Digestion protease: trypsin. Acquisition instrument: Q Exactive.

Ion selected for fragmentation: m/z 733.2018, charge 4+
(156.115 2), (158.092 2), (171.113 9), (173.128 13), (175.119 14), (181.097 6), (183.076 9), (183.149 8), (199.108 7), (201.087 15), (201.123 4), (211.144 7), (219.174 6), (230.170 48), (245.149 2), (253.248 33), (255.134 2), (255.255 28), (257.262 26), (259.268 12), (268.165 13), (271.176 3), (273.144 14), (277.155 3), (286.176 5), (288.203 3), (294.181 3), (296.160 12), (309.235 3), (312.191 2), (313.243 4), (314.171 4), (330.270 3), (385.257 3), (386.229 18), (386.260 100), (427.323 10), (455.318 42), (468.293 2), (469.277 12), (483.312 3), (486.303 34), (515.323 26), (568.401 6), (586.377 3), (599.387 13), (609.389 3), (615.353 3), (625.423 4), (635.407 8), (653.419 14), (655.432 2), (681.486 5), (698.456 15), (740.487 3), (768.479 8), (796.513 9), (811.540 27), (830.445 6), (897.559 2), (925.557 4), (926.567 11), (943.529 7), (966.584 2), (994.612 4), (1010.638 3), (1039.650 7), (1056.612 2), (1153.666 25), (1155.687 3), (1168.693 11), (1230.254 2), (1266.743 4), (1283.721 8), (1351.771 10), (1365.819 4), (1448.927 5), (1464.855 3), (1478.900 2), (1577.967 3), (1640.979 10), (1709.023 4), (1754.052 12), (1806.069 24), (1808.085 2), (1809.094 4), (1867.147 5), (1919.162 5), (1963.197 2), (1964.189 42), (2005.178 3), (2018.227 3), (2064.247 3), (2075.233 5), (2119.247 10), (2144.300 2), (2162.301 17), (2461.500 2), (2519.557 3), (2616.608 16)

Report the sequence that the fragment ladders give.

A neutral mass of 2928.778 Da follows from the precursor at m/z 733.2018 with charge 4+.

The y series goes from the C-terminus, and its starting value is water plus a proton (19.018):
y1 175.119: +156.101 = R
y2 288.203: +113.084 = L/I
y4 486.303: +198.100 = possibly P + T (order not shown)
y5 599.387: +113.084 = L/I
y6 698.456: +99.069 = V
y7 811.540: +113.084 = L/I
y8 926.567: +115.027 = D
y9 1039.650: +113.083 = L/I
y10 1168.693: +129.043 = E
y11 1283.721: +115.028 = D
y12 1640.979: +357.258 = K(+229.16)
y13 1754.052: +113.073 = L/I
y14 1867.147: +113.095 = L/I
y15 1964.189: +97.042 = P
y17 2162.301: +198.112 = possibly P + T (order not shown)
y18 2519.557: +357.256 = K(+229.16)
y19 2616.608: +97.051 = P
What is left from the last y ion to MH+: 313.18 = an unassigned stretch

b series | from N-terminus | start H+ (1.007):
b2 201.087: +200.080 = possibly A + E, or C + P (order not shown)
b3 314.171: +113.084 = L/I
b5 768.479: +454.308 = possibly K(+229.16) + P (order not shown)
b7 966.584: +198.105 = possibly P + T (order not shown)
b(n) 2119.247: +1152.663 = an unassigned stretch

The steps fix [gap 200.080]LPK[TMT6plex][gap 198.105]PLLK[TMT6plex]DELDLVL[gap 198.100]LR, where a mass stands for residues that they leave open. Each L may be isoleucine.

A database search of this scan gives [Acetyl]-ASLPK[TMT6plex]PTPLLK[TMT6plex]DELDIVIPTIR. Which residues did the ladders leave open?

[Acetyl]-AS weighs 200.080, for the gap of 200.080.
PT weighs 198.100, for the gap of 198.105.
PT weighs 198.100, for the gap of 198.100.
The whole peptide comes to 2928.767 Da, against 2928.778 measured.

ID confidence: confident, 99%
Marked peaks: y1 = 175.119, y2 = 288.203, y4 = 486.303, y5 = 599.387, y6 = 698.456, y7 = 811.540, y8 = 926.567, y9 = 1039.650, y10 = 1168.693, y11 = 1283.721, y12 = 1640.979, y13 = 1754.052, y14 = 1867.147, y15 = 1964.189, y17 = 2162.301, y18 = 2519.557, y19 = 2616.608, b2 = 201.087, b3 = 314.171, b5 = 768.479, b7 = 966.584, b15 = 2119.247, y1-NH3 = 158.092, y2-NH3 = 271.176, y4-H2O = 468.293, y4-NH3 = 469.277, y14-NH3++ = 925.557, y17-H2O = 2144.300, b2-H2O = 183.076, b3-H2O = 296.160, a3 = 286.176, a5 = 740.487, TPL-H2O internal = 294.181, TPL internal = 312.191, LPK[TMT6plex] internal = 568.401, LK[TMT6plex]D internal = 586.377, PK[TMT6plex]PT internal = 653.419, SLPK[TMT6plex] internal = 655.432, PLLK[TMT6plex] internal = 681.486, PLLK[TMT6plex]D internal = 796.513, cleaved tag = 230.170